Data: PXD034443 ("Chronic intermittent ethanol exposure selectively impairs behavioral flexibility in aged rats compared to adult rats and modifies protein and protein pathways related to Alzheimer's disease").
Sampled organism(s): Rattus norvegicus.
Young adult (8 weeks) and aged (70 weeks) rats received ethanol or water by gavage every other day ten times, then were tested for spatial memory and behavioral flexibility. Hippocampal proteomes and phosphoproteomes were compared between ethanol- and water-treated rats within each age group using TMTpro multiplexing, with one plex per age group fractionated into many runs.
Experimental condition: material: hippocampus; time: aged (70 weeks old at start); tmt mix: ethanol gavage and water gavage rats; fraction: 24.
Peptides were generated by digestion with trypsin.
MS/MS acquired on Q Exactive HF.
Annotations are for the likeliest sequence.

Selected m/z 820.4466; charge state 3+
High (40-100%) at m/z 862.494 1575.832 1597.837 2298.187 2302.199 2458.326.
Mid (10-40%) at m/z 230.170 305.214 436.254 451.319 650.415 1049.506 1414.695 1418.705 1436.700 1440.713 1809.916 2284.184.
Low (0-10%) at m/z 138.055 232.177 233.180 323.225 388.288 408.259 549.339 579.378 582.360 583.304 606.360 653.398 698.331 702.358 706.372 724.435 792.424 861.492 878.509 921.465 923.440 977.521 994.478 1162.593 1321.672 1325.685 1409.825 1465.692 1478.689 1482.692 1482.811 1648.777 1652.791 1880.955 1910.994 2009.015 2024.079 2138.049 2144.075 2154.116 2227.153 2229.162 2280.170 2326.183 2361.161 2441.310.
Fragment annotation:
- y1, 451.319
- y2, 579.378
- y3, 650.415
- y5, 862.494
- y6, 977.521
- y7, 1409.825
- y12, 1910.994
- y13, 2024.079
- b1, 436.254
- b2, 549.339
- b3, 606.360
- b5, 792.424
- b6, 921.465
- b8, 1482.811
- b9, 1597.837
- b11, 1809.916
- b12, 1880.955
- b13, 2009.015
- a1, 408.259
- intact tag, 305.214
Peptide matches:
- (+304.21)-MLGGEEEK(+304.21)DPDAQK(+304.21) (confidence 99%)
Mods: a TMTpro tag on the N-terminus, a TMTpro tag on K8 and a TMTpro tag on K14
Molecular formula: C87[13C]21H178N20[15N]6O35S
Monoisotopic mass: 2458.3195 Da
Matched intensity: 33%
Cleavages seen: 11 of 13
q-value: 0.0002
Measured neutral mass: 2458.318 Da
Residues the ladder does not order: G4-E5, P10-D11